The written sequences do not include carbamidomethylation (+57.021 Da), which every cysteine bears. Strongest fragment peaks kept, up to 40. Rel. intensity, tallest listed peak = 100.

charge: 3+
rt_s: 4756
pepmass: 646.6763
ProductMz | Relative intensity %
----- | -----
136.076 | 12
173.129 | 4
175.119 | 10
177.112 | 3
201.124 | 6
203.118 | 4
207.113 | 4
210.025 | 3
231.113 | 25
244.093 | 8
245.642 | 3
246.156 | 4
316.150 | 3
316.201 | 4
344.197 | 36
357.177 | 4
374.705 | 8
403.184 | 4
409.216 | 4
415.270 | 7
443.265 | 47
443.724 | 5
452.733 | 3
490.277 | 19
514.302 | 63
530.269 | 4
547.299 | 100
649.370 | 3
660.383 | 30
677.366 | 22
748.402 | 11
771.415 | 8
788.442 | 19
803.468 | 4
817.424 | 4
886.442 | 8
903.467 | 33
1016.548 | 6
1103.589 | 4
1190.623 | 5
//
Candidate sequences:
1) [Delta:H(2)C(2)]-FGLVAYASSLDQIGPFAR - 90%
Mods: an acetaldehyde adduct on the N-terminus
Precursor mass error: +1.2 ppm
Share of listed intensity explained: 95%
Bond coverage: 15 of 17
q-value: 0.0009
Organism: Synechocystis sp.
Observed mass: 1937.007 Da
Ions assigned: 136.076 imm(Y), 173.129 SL-28 internal, 175.119 y1, 201.124 SL internal, 203.118 a2, 231.113 b2, 244.093 DQ internal, 245.642 y4^2+, 246.156 y2, 316.150 SLD internal, 316.201 a3, 344.197 b3, 357.177 LDQ internal, 403.184 SSLD internal, 415.270 a4, 443.265 b4, 443.724 y8-17^2+, 490.277 y4, 514.302 b5, 530.269 y5-17, 547.299 y5, 649.370 a6, 660.383 y6, 677.366 b6, 748.402 b7, 771.415 y7-17, 788.442 y7, 817.424 b8-18, 886.442 y8-17, 903.467 y8, 1016.548 y9, 1103.589 y10, 1190.623 y11

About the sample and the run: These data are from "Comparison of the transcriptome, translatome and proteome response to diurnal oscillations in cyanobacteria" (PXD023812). The sample derives from Synechocystis sp. PCC 6803 substr. GT-I. Sample conditions: strain: PCC 6803 substrain GT-I; material: cells; medium: BG-11; setting: turbidostat photobioreactor, artificial day-night light regime, 7% CO2. Digested with trypsin. Acquisition details: instrument Q Exactive HF, fragmentation HCD.